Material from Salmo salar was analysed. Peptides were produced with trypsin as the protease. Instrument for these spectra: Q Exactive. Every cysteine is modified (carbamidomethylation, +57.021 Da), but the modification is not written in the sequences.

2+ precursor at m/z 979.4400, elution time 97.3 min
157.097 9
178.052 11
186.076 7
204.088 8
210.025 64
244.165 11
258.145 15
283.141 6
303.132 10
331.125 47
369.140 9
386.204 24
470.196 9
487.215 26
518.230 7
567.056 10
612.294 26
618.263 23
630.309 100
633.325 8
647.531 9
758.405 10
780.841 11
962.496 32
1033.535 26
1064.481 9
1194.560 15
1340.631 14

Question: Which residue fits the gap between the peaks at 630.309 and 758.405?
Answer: The difference is 128.096, which corresponds to lysine (K), residue mass 128.095.

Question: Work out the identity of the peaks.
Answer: 630.309: y5 | 758.405: y6 | 962.496: y8 | 1033.535: y9 | 1340.631: y11 | 157.097: b1 | 258.145: b2 | 487.215: b4 | 386.204: y3-H2O | 612.294: y5-H2O | 331.125: TDN internal

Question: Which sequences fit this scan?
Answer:
1) [Carbamyl]-ITDNMFCAGFKPEEQK | 0.85

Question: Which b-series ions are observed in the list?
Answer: b1, b2 and b4.